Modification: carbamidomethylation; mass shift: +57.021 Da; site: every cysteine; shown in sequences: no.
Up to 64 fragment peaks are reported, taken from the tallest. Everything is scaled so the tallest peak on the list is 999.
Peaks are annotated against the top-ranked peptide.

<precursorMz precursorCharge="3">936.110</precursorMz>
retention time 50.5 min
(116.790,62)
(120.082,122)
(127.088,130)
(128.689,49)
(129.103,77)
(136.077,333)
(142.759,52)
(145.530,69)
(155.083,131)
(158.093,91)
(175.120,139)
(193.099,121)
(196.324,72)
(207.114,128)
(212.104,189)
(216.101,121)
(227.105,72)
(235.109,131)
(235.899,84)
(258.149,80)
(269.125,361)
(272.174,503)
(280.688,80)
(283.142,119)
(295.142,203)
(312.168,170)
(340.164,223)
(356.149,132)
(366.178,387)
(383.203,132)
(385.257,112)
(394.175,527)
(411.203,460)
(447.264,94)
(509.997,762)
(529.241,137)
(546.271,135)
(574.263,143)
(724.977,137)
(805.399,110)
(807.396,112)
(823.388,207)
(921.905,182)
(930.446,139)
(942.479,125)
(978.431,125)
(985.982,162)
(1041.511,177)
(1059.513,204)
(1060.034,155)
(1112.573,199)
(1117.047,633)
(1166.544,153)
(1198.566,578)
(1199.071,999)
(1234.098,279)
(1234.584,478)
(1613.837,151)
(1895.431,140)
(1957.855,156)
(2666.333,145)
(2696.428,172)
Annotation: [(1041.51, "y9"), (807.40, "y15 2+"), (942.48, "y18 2+ +QAA"), (985.98, "y19 2+ +S"), (1059.51, "y20 2+ +F"), (1117.05, "y21 2+ +D"), (1198.57, "y22 2+ +Y"), (1234.10, "y23 2+ +A"), (155.08, "b2 +GP"), (269.13, "b3 +N"), (340.16, "b4 +A"), (411.20, "b5 +A"), (574.26, "b6 +Y"), (129.10, "y1-H2O"), (356.15, "y6-NH3 2+"), (394.18, "b5-NH3"), (127.09, "a2"), (312.17, "a4"), (546.27, "a6"), (930.45, "precursor-NH3 3+"), (283.14, "internal PNA"), (120.08, "imm(F)"), (136.08, "imm(Y)"), (1199.07, "y22 2+ 13C")]
Top hit: GPNAAYDFSQAATTGELAANKSEM(+15.99)AFK - probable
Formula: C121H184N32O43S
Calculated mass: 2805.2916 Da
Bond coverage: 10 of 26
From protein: Melanoma-associated antigen D1 (MAGED1, Q9Y5V3)
Position in protein: 121-147
Species: Homo sapiens
Observed mass: 2805.308 Da

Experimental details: Source organism: Homo sapiens. The protein sample was treated with trypsin for digestion. Fragmentation method: HCD.